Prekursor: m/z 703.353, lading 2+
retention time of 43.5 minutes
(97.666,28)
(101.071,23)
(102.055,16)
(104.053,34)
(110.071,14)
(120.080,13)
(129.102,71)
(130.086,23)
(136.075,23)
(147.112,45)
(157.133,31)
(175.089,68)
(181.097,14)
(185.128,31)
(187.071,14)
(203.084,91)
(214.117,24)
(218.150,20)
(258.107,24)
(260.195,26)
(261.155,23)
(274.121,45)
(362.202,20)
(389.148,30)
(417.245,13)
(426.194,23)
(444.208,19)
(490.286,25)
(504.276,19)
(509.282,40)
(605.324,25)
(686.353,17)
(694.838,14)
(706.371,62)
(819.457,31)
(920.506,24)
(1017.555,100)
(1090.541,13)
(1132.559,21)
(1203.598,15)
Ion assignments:
imm. Q: 101.071
imm. M: 104.053
y1-H2O: 129.102
y1-NH3: 130.086
y1: 147.112
a2: 175.089
int(AD): 187.071
b2: 203.084
y2: 218.150
int(AAD): 258.107
b3: 274.121
b4: 389.148
y4: 417.245
y5: 504.276
y10++: 509.282
y6: 605.324
parent-NH3++: 694.838
y7: 706.371
y8: 819.457
y9: 920.506
y10: 1017.555
Rank 1: MAADPTLTTSAQAK
Probability: 0.99
Modifications: none
Elemental formula: C58H100N16O22S
Theoretical neutral mass: 1404.6919 Da
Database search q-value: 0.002
Measured neutral mass: 1404.691 Da
Termini: one end was not made by the enzyme

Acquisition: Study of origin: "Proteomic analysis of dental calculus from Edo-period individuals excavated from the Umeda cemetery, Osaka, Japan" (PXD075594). Sample details: organism: Homo sapiens; material: dental calculus (archaeological). Enzyme used for proteolysis: trypsin. Spectra were acquired by HCD fragmentation; the instrument was Q Exactive Plus.